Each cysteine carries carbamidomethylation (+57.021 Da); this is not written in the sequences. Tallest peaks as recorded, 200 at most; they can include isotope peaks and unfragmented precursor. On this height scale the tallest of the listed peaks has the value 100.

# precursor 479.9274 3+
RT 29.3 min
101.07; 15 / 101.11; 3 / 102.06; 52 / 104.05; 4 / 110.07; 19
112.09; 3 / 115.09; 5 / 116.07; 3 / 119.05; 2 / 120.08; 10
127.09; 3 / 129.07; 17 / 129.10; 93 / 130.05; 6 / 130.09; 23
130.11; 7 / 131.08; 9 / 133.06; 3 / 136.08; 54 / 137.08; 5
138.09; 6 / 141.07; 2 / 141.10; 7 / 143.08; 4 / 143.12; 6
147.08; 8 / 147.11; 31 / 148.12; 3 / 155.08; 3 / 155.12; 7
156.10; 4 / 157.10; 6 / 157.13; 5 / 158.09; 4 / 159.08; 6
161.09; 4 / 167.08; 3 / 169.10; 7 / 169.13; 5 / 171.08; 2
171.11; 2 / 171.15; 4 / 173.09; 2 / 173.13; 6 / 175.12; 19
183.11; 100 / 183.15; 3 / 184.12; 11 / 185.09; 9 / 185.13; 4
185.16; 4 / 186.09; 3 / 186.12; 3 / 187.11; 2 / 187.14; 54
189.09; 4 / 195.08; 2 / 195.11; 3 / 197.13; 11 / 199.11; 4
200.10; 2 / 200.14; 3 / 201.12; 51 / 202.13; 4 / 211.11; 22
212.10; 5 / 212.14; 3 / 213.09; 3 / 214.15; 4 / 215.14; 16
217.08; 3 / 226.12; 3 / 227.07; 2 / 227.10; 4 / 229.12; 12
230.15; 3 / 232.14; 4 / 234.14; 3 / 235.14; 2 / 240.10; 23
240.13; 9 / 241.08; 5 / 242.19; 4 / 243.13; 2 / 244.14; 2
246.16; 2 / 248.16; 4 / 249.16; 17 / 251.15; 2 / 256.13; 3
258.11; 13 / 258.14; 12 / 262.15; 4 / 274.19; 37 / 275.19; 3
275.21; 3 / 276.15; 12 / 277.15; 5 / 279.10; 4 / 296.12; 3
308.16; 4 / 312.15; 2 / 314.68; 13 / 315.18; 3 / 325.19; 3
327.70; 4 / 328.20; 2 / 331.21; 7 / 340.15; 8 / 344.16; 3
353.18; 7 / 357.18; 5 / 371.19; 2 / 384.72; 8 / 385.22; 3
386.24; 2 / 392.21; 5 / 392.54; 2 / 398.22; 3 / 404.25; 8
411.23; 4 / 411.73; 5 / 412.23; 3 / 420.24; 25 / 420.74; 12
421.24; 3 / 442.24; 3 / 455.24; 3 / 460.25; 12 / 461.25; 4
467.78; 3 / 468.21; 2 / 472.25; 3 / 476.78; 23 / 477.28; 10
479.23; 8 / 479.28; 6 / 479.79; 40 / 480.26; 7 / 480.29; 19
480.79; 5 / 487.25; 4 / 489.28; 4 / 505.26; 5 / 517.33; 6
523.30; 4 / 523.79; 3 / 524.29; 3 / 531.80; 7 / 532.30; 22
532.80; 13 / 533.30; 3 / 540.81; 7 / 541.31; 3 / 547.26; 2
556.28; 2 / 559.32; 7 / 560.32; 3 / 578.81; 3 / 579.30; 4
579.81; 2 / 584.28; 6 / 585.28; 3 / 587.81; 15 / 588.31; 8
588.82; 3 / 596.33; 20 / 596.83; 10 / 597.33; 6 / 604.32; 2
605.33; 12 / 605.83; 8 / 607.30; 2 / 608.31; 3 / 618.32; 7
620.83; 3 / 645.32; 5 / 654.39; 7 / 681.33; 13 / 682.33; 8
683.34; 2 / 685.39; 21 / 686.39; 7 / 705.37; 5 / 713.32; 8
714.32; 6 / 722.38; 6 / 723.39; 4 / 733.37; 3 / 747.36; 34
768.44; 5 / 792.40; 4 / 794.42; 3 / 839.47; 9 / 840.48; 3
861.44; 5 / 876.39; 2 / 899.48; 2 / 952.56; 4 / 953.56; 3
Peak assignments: y1 147.11, y2 276.15, y3 404.25, y4 517.33, y5 654.39, y5++ 327.70, y6 768.44, y6++ 384.72, y7 839.47, y7++ 420.24, y8 952.56, y8++ 476.78, y9++ 540.81, y10++ 605.33, b2 229.12, y1-H2O 129.10, y1-NH3 130.09, y2-H2O 258.14, y3-H2O 386.24, y7-H2O++ 411.23, y7-NH3++ 411.73, y8-H2O++ 467.78, y9-H2O++ 531.80, y9-NH3++ 532.30, y10-H2O++ 596.33, b2-H2O 211.11, b3-H2O 340.15, b4-H2O 468.21, a1 102.06, a2 201.12, int(EQL-H2O) 353.18, int(VEQ) 357.18, int(EQL) 371.19, immonium Q 101.07, immonium K 101.11, immonium H 110.07, y1-H2O isotope 130.11, y1 isotope 148.12, a2 isotope 202.13, y2 isotope 277.15, y5++ isotope 328.20, y6++ isotope 385.22, y7-NH3++ isotope 412.23, y7++ isotope 420.74, y7++ 2nd isotope 421.24, y8++ isotope 477.28, y9-NH3++ isotope 532.80, y9-NH3++ 2nd isotope 533.30, y9++ isotope 541.31, y10-H2O++ isotope 596.83, y10-H2O++ 2nd isotope 597.33, y10++ isotope 605.83, y7 isotope 840.48, y8 isotope 953.56
Best match: EVEQLANHLKEK
Certainty: near certain, 99%
Not ruled out: none in contention
Mods: none
Elemental formula: C62H104N18O21
Theoretical neutral mass: 1436.7623 Da
Precursor mass error: -1.4 ppm
Explained intensity: 38%
Source protein: A-kinase anchor protein 9 (AKAP9, Q99996)
Taxon: Homo sapiens
Neutral mass: 1436.760 Da
Order not shown by the fragments: E1-V2

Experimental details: The sample was taken from Homo sapiens. Experimental condition: method: strong cation exchange fractionation; extract: strong cation exchange peptide fraction; fraction: SCX fraction 5. Peptides were produced with trypsin as the protease. The spectra were recorded with HCD fragmentation.